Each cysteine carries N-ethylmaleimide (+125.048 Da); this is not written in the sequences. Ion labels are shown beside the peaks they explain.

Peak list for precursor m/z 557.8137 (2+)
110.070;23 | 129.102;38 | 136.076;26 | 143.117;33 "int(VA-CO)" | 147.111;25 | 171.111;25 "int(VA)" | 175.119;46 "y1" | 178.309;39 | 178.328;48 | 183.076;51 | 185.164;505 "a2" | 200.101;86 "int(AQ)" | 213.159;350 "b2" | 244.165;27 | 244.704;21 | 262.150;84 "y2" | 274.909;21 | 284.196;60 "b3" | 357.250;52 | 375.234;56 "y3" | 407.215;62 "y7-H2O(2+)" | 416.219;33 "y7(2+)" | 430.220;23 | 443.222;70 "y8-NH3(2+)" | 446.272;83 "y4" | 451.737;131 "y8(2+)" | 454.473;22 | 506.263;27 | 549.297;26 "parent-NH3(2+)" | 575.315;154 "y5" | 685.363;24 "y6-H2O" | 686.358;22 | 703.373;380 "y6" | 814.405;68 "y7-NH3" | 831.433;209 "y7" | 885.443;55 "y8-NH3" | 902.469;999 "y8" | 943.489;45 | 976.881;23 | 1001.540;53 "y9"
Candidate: LVAQQEALSR
Probability correct: 0.99
Alternative assignments: none
Modified residues: none; Calculated monoisotopic mass: 1113.6142 Da; Precursor error: -1.2 ppm; Bond coverage: 9 of 9; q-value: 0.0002; Measured neutral mass: 1113.613 Da; Order not shown by the fragments: none

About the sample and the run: The study covers Yarrowia lipolytica and Rhodotorula toruloides. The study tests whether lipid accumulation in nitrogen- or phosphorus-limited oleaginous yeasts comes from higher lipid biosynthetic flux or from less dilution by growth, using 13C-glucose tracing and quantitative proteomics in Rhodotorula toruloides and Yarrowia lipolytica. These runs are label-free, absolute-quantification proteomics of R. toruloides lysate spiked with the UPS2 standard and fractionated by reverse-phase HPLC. Recorded for this sample: strain: IFO0880; material: cells; method: label-free data-dependent acquisition, Orbitrap Fusion Lumos. Peptides were produced with trypsin as the protease. The fragments were produced by HCD.